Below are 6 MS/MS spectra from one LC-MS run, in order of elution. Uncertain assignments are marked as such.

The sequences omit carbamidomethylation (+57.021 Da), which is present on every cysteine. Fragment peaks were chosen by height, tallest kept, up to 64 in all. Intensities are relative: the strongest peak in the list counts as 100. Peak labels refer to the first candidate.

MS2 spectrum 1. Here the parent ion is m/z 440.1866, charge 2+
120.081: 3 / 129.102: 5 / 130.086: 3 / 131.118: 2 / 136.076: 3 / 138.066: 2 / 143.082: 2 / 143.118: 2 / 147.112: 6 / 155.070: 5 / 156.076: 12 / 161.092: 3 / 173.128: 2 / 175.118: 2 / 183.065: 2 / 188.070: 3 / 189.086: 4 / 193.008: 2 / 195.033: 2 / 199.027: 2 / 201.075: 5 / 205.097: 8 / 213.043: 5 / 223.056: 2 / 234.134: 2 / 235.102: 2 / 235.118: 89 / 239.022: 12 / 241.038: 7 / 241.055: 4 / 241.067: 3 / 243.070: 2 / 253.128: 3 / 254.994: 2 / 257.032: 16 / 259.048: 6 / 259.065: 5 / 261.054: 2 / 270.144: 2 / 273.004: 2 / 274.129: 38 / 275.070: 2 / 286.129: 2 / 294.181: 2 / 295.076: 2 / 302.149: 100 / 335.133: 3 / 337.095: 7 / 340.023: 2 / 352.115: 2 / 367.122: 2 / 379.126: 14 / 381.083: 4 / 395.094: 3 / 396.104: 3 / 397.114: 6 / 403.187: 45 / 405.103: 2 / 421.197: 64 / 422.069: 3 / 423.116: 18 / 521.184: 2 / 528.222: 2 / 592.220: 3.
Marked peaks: 156.08 (y1), 189.09 (b2), 161.09 (a2), 592.22 (y5), 521.18 (y4), 528.22 (y5-CH4SO), 138.07 (y1-H2O), 270.14 (b3-H2O)
Suggested sequence: STVASM[+15.9949]MH
Assignment confidence: long shot
Next best: STVASMM[+15.9949]H, long shot
The fragments leave the site open.

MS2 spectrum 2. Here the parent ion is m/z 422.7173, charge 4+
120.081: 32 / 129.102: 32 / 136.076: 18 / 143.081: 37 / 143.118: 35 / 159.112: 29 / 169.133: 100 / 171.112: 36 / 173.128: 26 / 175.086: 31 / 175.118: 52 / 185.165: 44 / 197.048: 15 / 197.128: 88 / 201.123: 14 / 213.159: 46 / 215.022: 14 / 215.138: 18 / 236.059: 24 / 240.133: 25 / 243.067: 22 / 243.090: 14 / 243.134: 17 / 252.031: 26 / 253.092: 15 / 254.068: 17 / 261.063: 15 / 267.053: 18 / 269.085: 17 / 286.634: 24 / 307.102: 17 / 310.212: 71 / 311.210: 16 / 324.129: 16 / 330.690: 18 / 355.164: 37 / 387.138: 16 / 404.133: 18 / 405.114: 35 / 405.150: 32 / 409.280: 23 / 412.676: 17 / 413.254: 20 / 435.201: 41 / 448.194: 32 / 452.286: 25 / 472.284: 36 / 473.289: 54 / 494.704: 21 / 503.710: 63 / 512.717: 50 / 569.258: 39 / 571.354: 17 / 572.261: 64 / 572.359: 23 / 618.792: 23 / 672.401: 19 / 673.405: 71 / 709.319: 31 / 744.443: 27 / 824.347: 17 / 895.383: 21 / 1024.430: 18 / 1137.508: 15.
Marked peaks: 310.21 (PVL internal), 572.26 (y4), 503.71 (y8-H2O++), 175.12 (y1), 512.72 (y8++), 435.20 (y3), 569.26 (y9++), 355.16 (y5++), 143.08 (b2), 448.19 (y7++), 709.32 (y5), 240.13 (b3), 452.29 (b5), 286.63 (y4++), 618.79 (y10++), 409.28 (PVLV internal), 895.38 (y7), 1024.43 (y8), 412.68 (y6++), 824.35 (y6), 324.13 (ADH internal), 1137.51 (y9)
Suggested sequence: AAPVLVIEADHHMER
Assignment confidence: near certain
Mods: none
Chemical formula: C73H118N22O22S
Cleavages seen: 11 of 14
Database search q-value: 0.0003
Order not fixed by the main ion series: V4-L5, M13-E14

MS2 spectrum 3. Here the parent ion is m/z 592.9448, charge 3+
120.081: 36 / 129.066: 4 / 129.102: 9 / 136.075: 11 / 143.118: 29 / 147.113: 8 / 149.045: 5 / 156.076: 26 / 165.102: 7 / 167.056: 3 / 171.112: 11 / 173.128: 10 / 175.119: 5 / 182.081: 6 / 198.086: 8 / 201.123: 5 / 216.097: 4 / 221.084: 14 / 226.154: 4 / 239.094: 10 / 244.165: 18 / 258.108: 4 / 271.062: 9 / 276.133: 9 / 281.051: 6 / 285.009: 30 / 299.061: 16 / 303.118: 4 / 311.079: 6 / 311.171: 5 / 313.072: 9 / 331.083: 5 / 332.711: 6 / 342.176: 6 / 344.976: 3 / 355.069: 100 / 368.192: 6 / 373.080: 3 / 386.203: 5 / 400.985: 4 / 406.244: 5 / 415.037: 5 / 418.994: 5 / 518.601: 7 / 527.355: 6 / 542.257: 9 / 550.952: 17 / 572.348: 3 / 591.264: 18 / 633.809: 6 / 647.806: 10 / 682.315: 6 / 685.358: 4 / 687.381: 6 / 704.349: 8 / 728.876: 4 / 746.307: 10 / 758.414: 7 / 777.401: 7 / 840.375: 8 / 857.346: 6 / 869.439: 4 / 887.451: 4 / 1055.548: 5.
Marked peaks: 120.08 (F immonium), 143.12 (a2), 156.08 (y1), 171.11 (b2), 746.31 (y7), 542.26 (y5), 682.32 (y7-CH4SO), 368.19 (b4-H2O), 857.35 (y8-NH3), 342.18 (y3), 386.20 (b4)
Suggested sequence: GLQSIFQEQGM[+15.9949]AESVH
Assignment confidence: likely

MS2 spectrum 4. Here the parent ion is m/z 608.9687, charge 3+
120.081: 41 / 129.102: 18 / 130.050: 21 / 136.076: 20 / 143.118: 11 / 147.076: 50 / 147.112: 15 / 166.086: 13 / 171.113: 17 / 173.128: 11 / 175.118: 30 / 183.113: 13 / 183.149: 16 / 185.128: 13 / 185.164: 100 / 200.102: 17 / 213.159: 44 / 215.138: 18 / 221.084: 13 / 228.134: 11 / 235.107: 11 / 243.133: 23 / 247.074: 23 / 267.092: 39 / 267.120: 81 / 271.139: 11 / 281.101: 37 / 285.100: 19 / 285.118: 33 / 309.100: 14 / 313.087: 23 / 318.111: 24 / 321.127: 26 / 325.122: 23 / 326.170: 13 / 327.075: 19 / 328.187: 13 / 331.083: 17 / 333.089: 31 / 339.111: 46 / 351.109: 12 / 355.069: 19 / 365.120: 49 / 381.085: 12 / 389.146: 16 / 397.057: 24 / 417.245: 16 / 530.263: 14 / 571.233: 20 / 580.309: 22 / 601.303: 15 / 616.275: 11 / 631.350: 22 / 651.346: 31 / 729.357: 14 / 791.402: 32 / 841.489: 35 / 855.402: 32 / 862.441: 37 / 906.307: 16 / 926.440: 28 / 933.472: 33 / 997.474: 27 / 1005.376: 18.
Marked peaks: 185.16 (a2), 213.16 (b2), 862.44 (y8-CH4SO), 933.47 (y9-CH4SO), 855.40 (y7), 791.40 (y7-CH4SO), 651.35 (y5), 175.12 (y1), 926.44 (y8), 997.47 (y9), 318.11 (DMA internal), 580.31 (y4), 136.08 (Y immonium), 200.10 (AAG internal), 389.15 (DMAA internal), 417.25 (y3), 601.30 (b6), 530.26 (b5), 729.36 (b7), 328.19 (b3), 271.14 (AAQ internal)
Suggested sequence: LVDMAAQVAAGM[+15.9949]AYIER
Assignment confidence: near certain
Mods: oxidation on M12
Chemical formula: C78H129N21O25S2
Cleavages seen: 12 of 16
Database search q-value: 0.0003
Order not fixed by the main ion series: L1-V2, M4-A5, G11-M12, I15-E16

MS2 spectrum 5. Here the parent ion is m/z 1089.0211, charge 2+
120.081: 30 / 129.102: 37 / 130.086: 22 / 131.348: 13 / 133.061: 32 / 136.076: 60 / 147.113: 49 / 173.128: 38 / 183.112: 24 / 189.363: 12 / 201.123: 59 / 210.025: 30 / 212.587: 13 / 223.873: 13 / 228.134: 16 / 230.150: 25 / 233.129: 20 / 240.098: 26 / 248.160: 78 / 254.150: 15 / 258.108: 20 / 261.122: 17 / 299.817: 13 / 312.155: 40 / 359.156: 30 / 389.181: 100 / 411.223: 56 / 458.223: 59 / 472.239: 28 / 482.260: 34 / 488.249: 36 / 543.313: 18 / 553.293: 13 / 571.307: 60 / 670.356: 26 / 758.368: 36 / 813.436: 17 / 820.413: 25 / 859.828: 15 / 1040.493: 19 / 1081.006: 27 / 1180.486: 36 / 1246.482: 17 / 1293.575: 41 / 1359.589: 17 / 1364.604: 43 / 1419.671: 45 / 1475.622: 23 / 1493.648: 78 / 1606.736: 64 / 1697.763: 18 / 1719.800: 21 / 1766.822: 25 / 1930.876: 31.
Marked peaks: 248.16 (y2), 1493.65 (y13), 1606.74 (y14), 571.31 (b5), 136.08 (Y immonium), 201.12 (b2), 458.22 (b4), 411.22 (y3), 147.11 (y1), 1419.67 (b13), 1364.60 (y12), 1293.58 (y11), 312.16 (b3-H2O), 173.13 (a2), 129.10 (y1-H2O), 1180.49 (y10), 758.37 (y6), 482.26 (y4), 120.08 (F immonium), 359.16 (TEQ internal), 472.24 (TEQL internal), 240.10 (EQ-H2O internal), 1766.82 (b16), 230.15 (y2-H2O), 183.11 (b2-H2O), 130.09 (y1-NH3), 1719.80 (y15), 258.11 (EQ internal), 543.31 (a5), 813.44 (b7), 228.13 (IN internal), 553.29 (b5-H2O)
Suggested sequence: VTEQLIEAINNGDFEAYTK with a sodium ion in place of a proton (+21.982 Da); the site is not settled
Assignment confidence: very likely

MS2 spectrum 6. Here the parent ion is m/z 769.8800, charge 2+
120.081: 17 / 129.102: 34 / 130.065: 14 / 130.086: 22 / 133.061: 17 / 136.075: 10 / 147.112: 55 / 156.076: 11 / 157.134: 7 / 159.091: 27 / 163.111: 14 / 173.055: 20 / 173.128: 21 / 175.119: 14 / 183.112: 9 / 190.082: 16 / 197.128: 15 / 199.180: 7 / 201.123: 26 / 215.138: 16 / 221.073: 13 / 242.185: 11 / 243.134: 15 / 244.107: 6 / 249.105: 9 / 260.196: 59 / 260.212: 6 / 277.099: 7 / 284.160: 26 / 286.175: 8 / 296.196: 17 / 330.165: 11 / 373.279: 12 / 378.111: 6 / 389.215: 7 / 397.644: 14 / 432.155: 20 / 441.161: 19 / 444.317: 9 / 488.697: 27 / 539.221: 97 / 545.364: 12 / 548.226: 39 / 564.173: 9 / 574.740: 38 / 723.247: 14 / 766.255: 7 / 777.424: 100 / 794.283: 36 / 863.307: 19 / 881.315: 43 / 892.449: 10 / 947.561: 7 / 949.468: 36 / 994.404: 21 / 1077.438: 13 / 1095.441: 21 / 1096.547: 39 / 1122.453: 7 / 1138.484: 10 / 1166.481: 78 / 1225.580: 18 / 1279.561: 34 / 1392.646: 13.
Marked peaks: 1166.48 (b11), 260.20 (y2), 147.11 (y1), 881.32 (b8), 794.28 (b7), 129.10 (y1-H2O), 1279.56 (b12), 130.09 (y1-NH3), 1095.44 (b10), 994.40 (b9), 863.31 (b8-H2O), 120.08 (F immonium), 723.25 (b6), 1077.44 (b10-H2O), 1392.65 (b13), 545.36 (y5), 373.28 (y3), 242.19 (y2-H2O), 1138.48 (a11), 444.32 (y4), 286.18 (LTA internal), 277.10 (b2-H2O), 947.56 (y9)
Suggested sequence: M[+15.9949]FE[-18.0106]GEMASLTAILK
Assignment confidence: toss-up
Next best: M[+15.9949]FEGE[-18.0106]MASLTAILK, toss-up
The fragments leave the site open.

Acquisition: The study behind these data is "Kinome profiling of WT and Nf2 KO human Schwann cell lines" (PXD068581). Sample organism: Homo sapiens. The sample: strain: hTERT ipn02.3 2lambda Schwann cell line; material: cultured Schwann cells; genotype: NF2 knockout; clone: NF2 knockout clone 3; medium: DMEM with 10% fetal bovine serum; extract: multiplexed kinase inhibitor bead (MIB) enrichment. Protein cleavage by trypsin. Note that the data were acquired on Q Exactive HF with HCD fragmentation.